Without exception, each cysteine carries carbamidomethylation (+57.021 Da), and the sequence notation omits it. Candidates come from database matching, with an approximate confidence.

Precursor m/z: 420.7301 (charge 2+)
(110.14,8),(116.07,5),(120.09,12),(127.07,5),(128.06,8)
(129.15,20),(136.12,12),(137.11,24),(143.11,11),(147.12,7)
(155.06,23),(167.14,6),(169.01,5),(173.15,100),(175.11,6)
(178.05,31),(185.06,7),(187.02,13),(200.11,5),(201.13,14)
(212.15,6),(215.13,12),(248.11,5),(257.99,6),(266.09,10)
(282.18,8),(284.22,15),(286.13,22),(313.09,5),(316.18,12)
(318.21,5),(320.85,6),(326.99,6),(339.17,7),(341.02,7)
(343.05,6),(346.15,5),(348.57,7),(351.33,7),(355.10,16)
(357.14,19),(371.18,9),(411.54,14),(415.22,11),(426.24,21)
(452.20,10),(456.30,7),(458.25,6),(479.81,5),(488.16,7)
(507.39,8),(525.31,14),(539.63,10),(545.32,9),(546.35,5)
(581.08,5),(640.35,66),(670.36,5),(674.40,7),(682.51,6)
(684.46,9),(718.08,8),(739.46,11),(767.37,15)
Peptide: TVDVAAEK[+8.0142]
Confidence in the match: confident
Mods: a heavy SILAC label on K8; Elemental formula: C29[13C]6H61N7[15N]2O14; Theoretical neutral mass: 839.4480 Da; Matched intensity: 43%; Protein match: SAP domain-containing ribonucleoprotein (SARNP, P82979); Residues: 81-88; Organism: Homo sapiens; Precursor neutral mass: 839.446 Da; Residues whose order the peaks leave open: none
Marked peaks:
137.11  y1-H2O
155.06  y1
173.15  a2
201.13  b2
284.22  y2
316.18  b3
355.10  y3
415.22  b4
426.24  y4
458.25  a5
525.31  y5
640.35  y6
739.46  y7

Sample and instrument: Species of origin: Homo sapiens. Experimental condition: strain: HEK293 Flp-In T-REx; material: whole cell lysate; medium: SILAC DMEM high glucose with 10% dialyzed FBS; time: 72 h after siRNA transfection; silac mix: TRABD siRNA versus non-targeting siRNA. Protease: trypsin. For these measurements the instrument was Orbitrap Ascend and fragmentation was done by HCD. The fragment scans are low resolution (about ±0.5 m/z).